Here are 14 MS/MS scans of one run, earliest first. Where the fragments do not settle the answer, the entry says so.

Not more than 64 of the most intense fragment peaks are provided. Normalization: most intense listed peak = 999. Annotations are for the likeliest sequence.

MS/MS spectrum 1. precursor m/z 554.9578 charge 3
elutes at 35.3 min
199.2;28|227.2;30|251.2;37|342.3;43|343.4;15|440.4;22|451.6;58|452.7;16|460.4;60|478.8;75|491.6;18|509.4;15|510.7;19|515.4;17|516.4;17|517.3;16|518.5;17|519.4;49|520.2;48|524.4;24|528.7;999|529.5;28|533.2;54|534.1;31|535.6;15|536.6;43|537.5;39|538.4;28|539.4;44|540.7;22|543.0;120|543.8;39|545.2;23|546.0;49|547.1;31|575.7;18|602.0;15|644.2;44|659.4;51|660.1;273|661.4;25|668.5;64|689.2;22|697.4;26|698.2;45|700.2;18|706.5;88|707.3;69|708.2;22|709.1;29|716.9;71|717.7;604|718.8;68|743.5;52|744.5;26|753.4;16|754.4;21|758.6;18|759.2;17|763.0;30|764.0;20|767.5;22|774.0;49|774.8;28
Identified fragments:
706.5  y11^2+
251.2  b2 +HL
743.5  b6
744.5  b6 13C
Candidate sequences:
#1 HLYTIDWNKDKTK picked at isotope +1 [70%]
#2 HLYTIDWN(+0.98)KDKTK [10%]
The extra dalton could be deamidation or an isotope peak.

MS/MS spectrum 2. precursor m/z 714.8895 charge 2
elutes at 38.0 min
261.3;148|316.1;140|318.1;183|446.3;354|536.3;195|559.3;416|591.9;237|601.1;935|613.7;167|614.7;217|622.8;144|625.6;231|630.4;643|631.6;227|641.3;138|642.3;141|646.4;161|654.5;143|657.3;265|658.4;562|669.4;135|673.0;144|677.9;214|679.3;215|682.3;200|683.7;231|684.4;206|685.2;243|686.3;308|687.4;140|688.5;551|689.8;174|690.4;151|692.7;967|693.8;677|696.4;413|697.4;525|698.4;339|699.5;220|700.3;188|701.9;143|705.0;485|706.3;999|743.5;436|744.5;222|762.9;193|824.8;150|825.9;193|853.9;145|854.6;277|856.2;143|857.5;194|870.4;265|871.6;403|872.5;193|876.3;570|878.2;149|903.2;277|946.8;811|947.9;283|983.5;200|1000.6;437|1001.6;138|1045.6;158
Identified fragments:
261.3  y3 +GGK
446.3  y4 +K(+57.02)
559.3  y5 +L
630.4  y6 +A
743.5  y7 +L
871.6  y8 +Q
1000.6  y9 +E
536.3  y10^2+ +A
601.1  y11^2+ +E
658.4  y12^2+ +D
686.3  b6
870.4  b8 +LA
983.5  b9 +L
687.4  b6 13C
744.5  y7 13C
872.5  y8 13C
1001.6  y9 13C
Candidate sequences:
#1 LDEAEQLALK(+57.02)GGK [35%]
#2 LDEAEQIALK(+57.02)GGK [35%]
#3 LDEAEQLALKGGK(+57.02) [5%]

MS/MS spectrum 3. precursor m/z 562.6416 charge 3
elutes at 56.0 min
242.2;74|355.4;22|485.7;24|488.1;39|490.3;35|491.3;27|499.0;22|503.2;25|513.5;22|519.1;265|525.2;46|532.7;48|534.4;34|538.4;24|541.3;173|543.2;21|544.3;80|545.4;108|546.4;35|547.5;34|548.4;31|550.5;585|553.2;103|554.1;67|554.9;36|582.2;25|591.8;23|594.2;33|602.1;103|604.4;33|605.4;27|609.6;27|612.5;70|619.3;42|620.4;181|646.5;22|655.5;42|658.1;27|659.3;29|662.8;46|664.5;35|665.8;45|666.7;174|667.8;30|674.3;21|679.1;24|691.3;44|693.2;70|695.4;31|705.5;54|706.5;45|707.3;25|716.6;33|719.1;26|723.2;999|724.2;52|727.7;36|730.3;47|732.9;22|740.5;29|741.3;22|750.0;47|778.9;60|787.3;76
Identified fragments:
619.3  y5
545.4  y9^2+
602.1  y10^2+ +L
666.7  y11^2+ +E
723.2  y12^2+ +L
242.2  b2 +IQ
519.1  y13-H2O^3+
Candidate sequences:
#1 IQLELN(+0.98)QVKSEIDR [75%]
#2 IQLELNQ(+0.98)VKSEIDR [20%]
The fragments leave the site open.

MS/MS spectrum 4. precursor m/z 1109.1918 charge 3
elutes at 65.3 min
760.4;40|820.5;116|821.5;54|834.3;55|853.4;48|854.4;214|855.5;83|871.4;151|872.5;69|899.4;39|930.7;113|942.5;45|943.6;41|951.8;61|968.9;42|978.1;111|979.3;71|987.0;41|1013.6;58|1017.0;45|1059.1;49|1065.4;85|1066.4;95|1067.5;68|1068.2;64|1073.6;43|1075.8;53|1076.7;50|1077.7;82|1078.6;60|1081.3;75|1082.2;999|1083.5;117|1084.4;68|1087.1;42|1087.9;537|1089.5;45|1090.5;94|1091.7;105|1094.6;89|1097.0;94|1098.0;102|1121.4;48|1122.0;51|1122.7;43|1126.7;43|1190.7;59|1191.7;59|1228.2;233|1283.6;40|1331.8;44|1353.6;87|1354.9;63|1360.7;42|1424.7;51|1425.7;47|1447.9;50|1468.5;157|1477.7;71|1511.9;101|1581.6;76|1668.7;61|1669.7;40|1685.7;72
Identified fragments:
760.4  y7
930.7  y9 +GL
1077.7  y10 +M(+15.99)
1190.7  y11 +L
1424.7  y13 +AY
1511.9  y14 +S
820.5  y15^2+ +K
871.4  b7
1083.5  b9 +PD
1685.7  b15
1068.2  b19^2+
854.4  b7-NH3
1065.4  b9-H2O
1353.6  b12-NH3
1066.4  y29^3+ or b9-NH3
872.5  b7 13C
1078.6  y10 13C
1084.4  b9 13C
1425.7  y13 13C
Candidate sequences:
#1 QREEQAEPDGTEEADKSAYLM(+15.99)GLNSADLLK picked at isotope +1 [80%]

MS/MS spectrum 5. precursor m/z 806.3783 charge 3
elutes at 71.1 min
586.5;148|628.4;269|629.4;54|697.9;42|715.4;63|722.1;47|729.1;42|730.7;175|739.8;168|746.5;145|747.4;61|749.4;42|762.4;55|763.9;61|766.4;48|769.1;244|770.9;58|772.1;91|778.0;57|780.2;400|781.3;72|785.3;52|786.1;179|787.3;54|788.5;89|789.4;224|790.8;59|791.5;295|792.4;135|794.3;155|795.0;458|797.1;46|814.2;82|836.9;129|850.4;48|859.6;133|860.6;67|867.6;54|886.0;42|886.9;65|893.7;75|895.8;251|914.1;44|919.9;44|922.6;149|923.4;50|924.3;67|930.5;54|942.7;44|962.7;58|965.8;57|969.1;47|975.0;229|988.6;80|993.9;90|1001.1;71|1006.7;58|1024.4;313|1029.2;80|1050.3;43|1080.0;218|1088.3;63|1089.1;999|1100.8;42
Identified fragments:
628.4  y6
791.5  y7 +Y
922.6  y8 +M
814.2  b15^2+
895.8  b16^2+ +Y
629.4  y6 13C
792.4  y7 13C
923.4  y8 13C
Candidate sequences:
#1 K(+43.01)DLYANNVMSGGTTMYPGIADR [25%]
#2 (+43.01)-KDLYANNVMSGGTTMYPGIADR [10%]
The fragments leave the site open.

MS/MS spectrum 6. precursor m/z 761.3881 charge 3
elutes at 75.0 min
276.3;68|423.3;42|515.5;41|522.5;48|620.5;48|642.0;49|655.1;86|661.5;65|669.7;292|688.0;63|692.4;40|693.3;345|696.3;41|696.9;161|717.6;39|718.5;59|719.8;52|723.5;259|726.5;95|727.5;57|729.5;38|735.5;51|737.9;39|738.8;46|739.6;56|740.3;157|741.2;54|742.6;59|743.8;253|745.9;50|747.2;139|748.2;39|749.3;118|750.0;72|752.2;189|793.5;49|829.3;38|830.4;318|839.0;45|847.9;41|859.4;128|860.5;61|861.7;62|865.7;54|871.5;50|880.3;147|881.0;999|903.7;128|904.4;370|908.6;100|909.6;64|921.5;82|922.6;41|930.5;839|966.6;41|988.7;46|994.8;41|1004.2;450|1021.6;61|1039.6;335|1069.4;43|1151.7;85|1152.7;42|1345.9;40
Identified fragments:
642.0  y11^2+
881.0  y15^2+
930.5  y16^2+ +V
1039.6  y18^2+ +AF
423.3  b4
522.5  b5 +V
921.5  y16-H2O^2+
830.4  y14^2+ or y7
1004.2  y17^2+ or b18^2+
Candidate sequences:
#1 GFAFVTFDDHDTVDKIVVQ(+0.98)K [35%]

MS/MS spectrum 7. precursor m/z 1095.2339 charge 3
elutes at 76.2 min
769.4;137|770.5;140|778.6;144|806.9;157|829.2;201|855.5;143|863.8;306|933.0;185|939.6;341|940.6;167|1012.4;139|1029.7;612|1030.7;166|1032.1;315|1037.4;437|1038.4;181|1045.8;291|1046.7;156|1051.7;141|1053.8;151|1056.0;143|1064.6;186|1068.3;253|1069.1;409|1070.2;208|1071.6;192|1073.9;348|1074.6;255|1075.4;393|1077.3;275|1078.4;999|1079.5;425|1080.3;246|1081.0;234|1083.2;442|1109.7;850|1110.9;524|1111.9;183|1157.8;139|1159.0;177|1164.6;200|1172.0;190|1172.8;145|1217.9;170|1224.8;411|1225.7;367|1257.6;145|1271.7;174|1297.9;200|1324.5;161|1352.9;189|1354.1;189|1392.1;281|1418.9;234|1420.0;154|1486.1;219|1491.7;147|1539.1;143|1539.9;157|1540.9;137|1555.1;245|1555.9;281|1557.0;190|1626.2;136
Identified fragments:
769.4  y6
939.6  y8 +GL
1109.7  y10 +GL
1224.8  y11 +D
1352.9  y12 +K
1037.4  y26^3+
1157.8  b10
1271.7  b11 +N
1418.9  b12 +F
1555.9  b13 +H
778.6  b13^2+
829.2  b14^2+ +T
1029.7  b17^2+ +SWK
1486.1  b26^2+
863.8  y15^2+ or b15-H2O^2+
940.6  y8 13C
1110.9  y10 13C
1225.7  y11 13C
1354.1  y12 13C
1420.0  b12 13C
1557.0  b13 13C
Candidate sequences:
#1 TAPYRNVNIQNFHTSWKDGLGLC(+57.02)ALIHR picked at isotope +2 [95%]
Share of listed intensity explained: 39%

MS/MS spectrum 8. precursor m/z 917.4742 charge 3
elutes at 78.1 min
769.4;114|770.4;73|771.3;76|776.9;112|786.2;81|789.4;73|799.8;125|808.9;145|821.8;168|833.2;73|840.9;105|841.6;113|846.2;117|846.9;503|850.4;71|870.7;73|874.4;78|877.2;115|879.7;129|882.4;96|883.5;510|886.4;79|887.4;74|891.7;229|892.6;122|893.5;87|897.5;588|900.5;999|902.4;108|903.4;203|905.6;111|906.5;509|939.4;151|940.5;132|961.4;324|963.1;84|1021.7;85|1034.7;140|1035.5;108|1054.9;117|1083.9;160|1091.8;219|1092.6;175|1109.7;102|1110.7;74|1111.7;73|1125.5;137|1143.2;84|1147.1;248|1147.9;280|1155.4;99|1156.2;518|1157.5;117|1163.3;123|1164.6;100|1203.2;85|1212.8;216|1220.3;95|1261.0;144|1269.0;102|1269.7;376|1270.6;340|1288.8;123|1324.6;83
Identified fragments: none made
Candidate sequences: no confident match

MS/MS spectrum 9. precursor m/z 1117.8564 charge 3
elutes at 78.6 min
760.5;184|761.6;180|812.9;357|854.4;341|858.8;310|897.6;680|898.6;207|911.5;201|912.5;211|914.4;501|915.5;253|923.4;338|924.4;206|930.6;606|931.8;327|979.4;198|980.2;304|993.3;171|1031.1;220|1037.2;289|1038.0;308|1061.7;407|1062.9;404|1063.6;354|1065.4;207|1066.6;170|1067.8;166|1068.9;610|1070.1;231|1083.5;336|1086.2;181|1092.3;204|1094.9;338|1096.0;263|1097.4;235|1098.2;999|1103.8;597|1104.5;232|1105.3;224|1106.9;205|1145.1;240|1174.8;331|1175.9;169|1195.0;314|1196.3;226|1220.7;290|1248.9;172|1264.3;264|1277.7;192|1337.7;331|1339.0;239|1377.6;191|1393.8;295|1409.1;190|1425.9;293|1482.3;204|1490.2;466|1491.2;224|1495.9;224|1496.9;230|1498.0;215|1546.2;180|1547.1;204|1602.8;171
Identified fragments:
760.5  y7
930.6  y9 +GL
1061.7  y10 +M
1174.8  y11 +L
1337.7  y12 +Y
1495.9  y14 +SA
1106.9  y20^2+
980.2  y27^3+
1083.5  b9
1490.2  b27^2+
1547.1  b28^2+ +L
854.4  b7-NH3
1065.4  b9-H2O
931.8  y9 13C
1175.9  y11 13C
1496.9  y14 13C
Candidate sequences:
#1 QREEQAEPDGTEEADK(+43.01)SAYLMGLNSADLLK [30%]
#2 (+43.01)-QREEQAEPDGTEEADKSAYLMGLNSADLLK [5%]
The fragments leave the site open.

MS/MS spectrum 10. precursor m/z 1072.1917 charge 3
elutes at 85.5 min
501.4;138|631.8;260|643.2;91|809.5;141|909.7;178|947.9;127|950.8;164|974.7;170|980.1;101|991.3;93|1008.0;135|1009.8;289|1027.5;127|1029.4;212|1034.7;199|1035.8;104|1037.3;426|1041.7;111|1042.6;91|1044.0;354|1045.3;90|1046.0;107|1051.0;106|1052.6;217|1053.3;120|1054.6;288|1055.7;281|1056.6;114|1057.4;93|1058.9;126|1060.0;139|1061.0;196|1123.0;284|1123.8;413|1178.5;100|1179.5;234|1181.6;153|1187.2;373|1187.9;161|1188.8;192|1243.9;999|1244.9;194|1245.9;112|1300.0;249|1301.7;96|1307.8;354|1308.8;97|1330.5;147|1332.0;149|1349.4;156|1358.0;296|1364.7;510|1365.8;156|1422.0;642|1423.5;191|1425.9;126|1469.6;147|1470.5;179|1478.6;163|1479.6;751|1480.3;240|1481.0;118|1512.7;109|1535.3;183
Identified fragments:
631.8  y10^2+
974.7  y17^2+
1009.8  y18^2+ +A
1123.8  y20^2+ +VQ
1187.2  y21^2+ +Q
1243.9  y22^2+ +L
1307.8  y23^2+ +Q
1364.7  y24^2+ +L
1479.6  y26^2+ +ND
1029.4  y27^3+ +K
1422.0  b25^2+ or y25^2+
Candidate sequences:
#1 EKNDLQLQVQAEAEGLADAEERC(+57.02)DQ(+0.98)LIK [25%]
#2 EKNDLQ(+0.98)LQVQAEAEGLADAEERC(+57.02)DQLIK [15%]
#3 EKNDLQLQ(+0.98)VQAEAEGLADAEERC(+57.02)DQLIK [10%]
#4 EKNDLQLQVQ(+0.98)AEAEGLADAEERC(+57.02)DQLIK [5%]
The fragments leave the site open.

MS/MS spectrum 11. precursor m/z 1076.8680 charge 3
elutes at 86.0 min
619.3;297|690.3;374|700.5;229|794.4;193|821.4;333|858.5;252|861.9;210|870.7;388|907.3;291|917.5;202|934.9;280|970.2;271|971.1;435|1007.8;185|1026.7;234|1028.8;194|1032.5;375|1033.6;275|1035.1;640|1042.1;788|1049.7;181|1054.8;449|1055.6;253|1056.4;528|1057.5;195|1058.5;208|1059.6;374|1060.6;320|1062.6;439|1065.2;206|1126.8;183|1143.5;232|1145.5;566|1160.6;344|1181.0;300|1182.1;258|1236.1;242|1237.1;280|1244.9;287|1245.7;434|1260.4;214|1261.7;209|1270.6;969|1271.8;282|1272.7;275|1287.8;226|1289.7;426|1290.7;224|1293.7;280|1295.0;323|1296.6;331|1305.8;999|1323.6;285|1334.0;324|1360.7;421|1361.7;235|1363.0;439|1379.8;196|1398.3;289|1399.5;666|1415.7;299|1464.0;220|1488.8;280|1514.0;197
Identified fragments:
619.3  y5
690.3  y6 +A
917.5  y8 +NL
1032.5  y9 +D
1160.6  y10 +Q
1289.7  y11 +E
1360.7  y12 +A
1488.8  y13 +Q
794.4  y14^2+ +V
858.5  y15^2+ +Q
1514.0  b13
821.4  b14^2+ +Q
934.9  b16^2+ +VQ
1035.1  b18^2+ +AE
1305.8  b23^2+
1033.6  y9 13C
1290.7  y11 13C
1361.7  y12 13C
Candidate sequences:
#1 MVSLLQEKNDLQ(+0.98)LQVQAEQDNLADAEER [30%]
#2 MVSLLQEKNDLQLQVQAEQDNLADAEER picked at isotope +1 [25%]
#3 MVSLLQEKN(+0.98)DLQLQVQAEQDNLADAEER [20%]
#4 MVSLLQ(+0.98)EKNDLQLQVQAEQDNLADAEER [10%]

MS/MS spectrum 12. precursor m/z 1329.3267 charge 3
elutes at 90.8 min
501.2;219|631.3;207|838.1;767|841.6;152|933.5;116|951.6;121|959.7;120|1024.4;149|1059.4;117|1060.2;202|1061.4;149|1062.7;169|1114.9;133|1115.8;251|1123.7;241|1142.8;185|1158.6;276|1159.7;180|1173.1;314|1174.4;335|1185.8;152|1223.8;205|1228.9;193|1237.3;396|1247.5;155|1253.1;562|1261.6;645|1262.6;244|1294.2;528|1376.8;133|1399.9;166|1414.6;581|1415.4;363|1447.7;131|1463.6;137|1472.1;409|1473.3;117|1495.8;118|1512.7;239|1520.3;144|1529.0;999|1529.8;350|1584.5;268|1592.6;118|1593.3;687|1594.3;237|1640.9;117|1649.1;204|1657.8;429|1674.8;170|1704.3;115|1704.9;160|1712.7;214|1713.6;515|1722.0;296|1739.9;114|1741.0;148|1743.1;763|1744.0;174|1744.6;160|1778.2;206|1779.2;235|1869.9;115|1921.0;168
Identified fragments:
501.2  y4
1261.6  y10
631.3  y10^2+
1376.8  y11 +D
1447.7  y12 +A
1674.8  y14 +NL
838.1  y14^2+
1024.4  y17^2+ +EQ(+0.98)D
1060.2  y18^2+ +A
1237.3  y21^2+ +QVQ
1294.2  y22^2+ +L
1414.6  y24^2+ +LQ
1472.1  y25^2+ +D
1529.0  y26^2+ +N
1593.3  y27^2+ +K
1062.7  y27^3+
1657.8  y28^2+ +E
1778.2  y30^2+ +LQ
1223.8  y31^3+ +L
1158.6  b10
1399.9  b12 +LQ
1512.7  b13 +L
1640.9  b14 +Q
1739.9  b15 +V
1743.1  b30^2+
1520.3  y26-H2O^2+
1495.8  b13-NH3
1722.0  y29^2+ or b15-H2O
1159.7  b10 13C
1262.6  y10 13C
1741.0  b15 13C
Candidate sequences:
#1 MVSLLQEKNDLQLQVQAEQ(+0.98)DNLADAEERC(+57.02)DQLIK [35%]
#2 MVSLLQEKNDLQLQ(+0.98)VQAEQDNLADAEERC(+57.02)DQLIK [25%]
#3 MVSLLQEKNDLQLQVQ(+0.98)AEQDNLADAEERC(+57.02)DQLIK [25%]
#4 MVSLLQEKNDLQLQVQAEQDN(+0.98)LADAEERC(+57.02)DQLIK [10%]
The fragments leave the site open.

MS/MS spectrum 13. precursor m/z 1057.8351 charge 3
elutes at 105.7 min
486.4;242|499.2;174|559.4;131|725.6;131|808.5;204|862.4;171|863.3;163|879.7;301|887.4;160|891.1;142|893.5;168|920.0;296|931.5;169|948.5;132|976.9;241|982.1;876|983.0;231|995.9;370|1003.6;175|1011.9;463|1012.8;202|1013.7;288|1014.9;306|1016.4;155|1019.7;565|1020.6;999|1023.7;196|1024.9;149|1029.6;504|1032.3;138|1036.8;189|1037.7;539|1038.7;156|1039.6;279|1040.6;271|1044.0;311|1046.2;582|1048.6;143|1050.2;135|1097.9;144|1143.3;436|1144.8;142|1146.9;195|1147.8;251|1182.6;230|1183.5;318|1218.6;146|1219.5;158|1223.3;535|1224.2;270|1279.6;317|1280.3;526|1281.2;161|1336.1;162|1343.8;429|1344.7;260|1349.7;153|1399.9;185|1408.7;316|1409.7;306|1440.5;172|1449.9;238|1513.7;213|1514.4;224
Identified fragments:
808.5  y8
879.7  y9 +A
1011.9  y19^2+
1143.3  y21^2+ +YV
1223.3  y22^2+ +C(+57.02)
1279.6  y23^2+ +L
1343.8  y24^2+ +K
982.1  y26^3+ +KE
1019.7  y27^3+ +I
486.4  b4
887.4  b7 +KLC(+57.02)
995.9  b16^2+
1513.7  b27^2+
862.4  y16^2+ or y9-NH3
920.0  y17^2+ or b15^2+
1182.6  y12 or b20^2+
Candidate sequences:
#1 DIKEKLC(+57.02)YVALDFENEMATAASSSSLEK + a sodium ion in place of a proton (+21.982 Da) (site open) [40%]

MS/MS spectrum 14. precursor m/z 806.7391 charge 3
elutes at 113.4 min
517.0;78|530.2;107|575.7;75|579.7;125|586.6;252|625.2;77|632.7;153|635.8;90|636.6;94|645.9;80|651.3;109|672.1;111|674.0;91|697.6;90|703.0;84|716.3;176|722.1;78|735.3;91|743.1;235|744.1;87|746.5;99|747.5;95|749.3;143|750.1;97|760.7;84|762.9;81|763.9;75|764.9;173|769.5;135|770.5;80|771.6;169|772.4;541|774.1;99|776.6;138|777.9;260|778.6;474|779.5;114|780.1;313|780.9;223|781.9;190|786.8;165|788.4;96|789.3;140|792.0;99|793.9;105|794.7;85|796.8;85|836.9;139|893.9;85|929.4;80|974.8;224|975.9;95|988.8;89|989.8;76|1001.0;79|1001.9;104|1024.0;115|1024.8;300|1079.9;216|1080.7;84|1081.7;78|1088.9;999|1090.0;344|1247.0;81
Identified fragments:
746.5  y13^2+
1024.8  y18^2+
1088.9  y19^2+ +E
586.6  b10^2+
780.1  b13^2+ +EEE
893.9  b15^2+ +IN(+0.98)
929.4  b16^2+ +A
Candidate sequences:
#1 IKEVTERAEDEEEIN(+0.98)AELTAK [30%]

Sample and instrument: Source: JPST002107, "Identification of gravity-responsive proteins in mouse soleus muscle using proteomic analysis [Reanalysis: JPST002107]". The origin of the sample is Mus musculus. Protease for the digest: trypsin. Which instrument and fragmentation? LTQ Orbitrap Elite and CID. Fragment masses are of low resolution, good to about 0.5 m/z.